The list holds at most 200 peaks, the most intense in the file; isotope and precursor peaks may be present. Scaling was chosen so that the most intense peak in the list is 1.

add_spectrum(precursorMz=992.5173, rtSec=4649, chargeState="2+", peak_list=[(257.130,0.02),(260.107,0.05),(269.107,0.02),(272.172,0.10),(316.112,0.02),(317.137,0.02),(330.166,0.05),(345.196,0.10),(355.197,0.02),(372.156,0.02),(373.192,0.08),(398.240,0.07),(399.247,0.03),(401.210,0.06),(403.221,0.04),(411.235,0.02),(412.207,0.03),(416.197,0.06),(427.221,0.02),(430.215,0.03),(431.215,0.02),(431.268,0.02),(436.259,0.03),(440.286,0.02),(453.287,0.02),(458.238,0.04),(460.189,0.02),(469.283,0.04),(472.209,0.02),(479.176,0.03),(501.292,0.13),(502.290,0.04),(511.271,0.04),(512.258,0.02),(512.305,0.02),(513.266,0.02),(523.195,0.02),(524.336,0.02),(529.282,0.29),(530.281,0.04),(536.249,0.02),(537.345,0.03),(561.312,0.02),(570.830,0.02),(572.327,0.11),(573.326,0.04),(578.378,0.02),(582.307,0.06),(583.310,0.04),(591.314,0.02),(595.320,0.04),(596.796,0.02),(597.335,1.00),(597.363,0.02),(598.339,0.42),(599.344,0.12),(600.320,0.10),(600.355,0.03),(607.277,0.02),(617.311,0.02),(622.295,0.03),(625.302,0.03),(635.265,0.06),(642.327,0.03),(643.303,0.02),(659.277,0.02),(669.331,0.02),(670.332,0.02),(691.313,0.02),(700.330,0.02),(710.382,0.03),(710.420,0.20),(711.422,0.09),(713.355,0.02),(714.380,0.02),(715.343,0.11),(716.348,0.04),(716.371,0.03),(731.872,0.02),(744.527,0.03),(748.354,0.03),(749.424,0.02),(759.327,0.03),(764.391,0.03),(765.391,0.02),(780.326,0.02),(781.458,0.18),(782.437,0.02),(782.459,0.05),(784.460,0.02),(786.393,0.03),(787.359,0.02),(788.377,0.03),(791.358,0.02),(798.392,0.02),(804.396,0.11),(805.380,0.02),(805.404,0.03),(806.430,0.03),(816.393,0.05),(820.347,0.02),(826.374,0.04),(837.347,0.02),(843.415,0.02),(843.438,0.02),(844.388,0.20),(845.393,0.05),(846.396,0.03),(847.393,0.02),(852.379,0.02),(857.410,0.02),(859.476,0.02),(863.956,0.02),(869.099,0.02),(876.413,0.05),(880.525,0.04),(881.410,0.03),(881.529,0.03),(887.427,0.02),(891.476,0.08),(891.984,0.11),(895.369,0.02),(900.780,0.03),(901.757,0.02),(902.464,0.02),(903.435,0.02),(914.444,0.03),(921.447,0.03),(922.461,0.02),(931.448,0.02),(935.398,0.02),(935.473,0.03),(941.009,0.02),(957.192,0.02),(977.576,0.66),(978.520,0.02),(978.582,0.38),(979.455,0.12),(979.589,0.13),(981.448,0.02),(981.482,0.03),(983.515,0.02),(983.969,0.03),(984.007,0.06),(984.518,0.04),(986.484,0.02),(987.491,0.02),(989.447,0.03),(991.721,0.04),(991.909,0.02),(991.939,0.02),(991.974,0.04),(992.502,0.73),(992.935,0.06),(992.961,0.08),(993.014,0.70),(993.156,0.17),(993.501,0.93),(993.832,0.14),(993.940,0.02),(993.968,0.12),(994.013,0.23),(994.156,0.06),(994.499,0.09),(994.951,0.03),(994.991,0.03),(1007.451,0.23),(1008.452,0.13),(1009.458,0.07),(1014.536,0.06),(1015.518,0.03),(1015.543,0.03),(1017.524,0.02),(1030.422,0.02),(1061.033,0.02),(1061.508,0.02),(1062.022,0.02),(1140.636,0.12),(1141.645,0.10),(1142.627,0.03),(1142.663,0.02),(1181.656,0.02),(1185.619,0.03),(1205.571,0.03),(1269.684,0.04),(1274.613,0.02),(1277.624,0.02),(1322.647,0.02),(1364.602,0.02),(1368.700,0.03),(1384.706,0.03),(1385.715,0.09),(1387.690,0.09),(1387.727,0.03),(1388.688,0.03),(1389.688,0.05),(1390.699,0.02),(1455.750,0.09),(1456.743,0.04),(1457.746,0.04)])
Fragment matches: y2 +PR at 272.172 | y3 +E at 401.210 | y5 +PV at 597.335 | y6 +L at 710.420 | y7 +A at 781.458 | y8 +V at 880.525 | y9 +P at 977.576 | y10 +Y at 1140.636 | y10++ at 570.830 | y11 +E at 1269.684 | y12 +D at 1384.706 | y13 +A at 1455.750 | y15++ +GV at 806.430 | y17++ +GI at 891.476 | b3 +MAG at 260.107 | b4 +I at 373.192 | b5 +G at 430.215 | b6 +V at 529.282 | b7 +A at 600.320 | b8 +D at 715.343 | b9 +E at 844.388 | b10 +Y at 1007.451 | b13 +PVA at 1274.613 | b14 +L at 1387.690 | b5-H2O at 412.207 | b6-H2O at 511.271 | b7-H2O at 582.307 | b9-H2O at 826.374 | b10-H2O at 989.447 | a4 at 345.196 | a7 at 572.327 | a9 at 816.393 | a10 at 979.455 | parent-H2O++ at 983.515 | parent-NH3++ at 984.007 | ADE internal at 316.112 | ADEY internal at 479.176 | b6 isotope at 530.281 | a7 isotope at 573.326 | b7-H2O isotope at 583.310 | y5 isotope at 598.339 | y5 2nd isotope at 599.344 | y6 isotope at 711.422 | b8 isotope at 716.348 | y7 isotope at 782.459 | b9 isotope at 845.393 | b9 2nd isotope at 846.396 | b9 3rd isotope at 847.393 | y8 isotope at 881.529 | y17++ isotope at 891.984 | y9 isotope at 978.582 | y9 2nd isotope at 979.589 | b10 isotope at 1008.452 | b10 2nd isotope at 1009.458 | y10 isotope at 1141.645 | b14 isotope at 1388.688 | b14 2nd isotope at 1389.688 | b14 3rd isotope at 1390.699 | y13 isotope at 1456.743 | y13 2nd isotope at 1457.746
Hits: {"MAGIGVADEYPVALPVEPR": "99%"}
Mods: none
Molecular formula: C89H142N22O27S
Calculated mass: 1983.0135 Da
Precursor mass error: +3.3 ppm
Bond coverage: 15 of 18
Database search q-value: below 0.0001
Neutral mass: 1983.020 Da

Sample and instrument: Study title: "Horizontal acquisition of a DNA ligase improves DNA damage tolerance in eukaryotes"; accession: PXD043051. The origin of the sample is Adineta vaga. Sample details: material: whole animal soluble protein extract. The enzyme used for digestion was trypsin. Mass spectrometer: timsTOF Pro.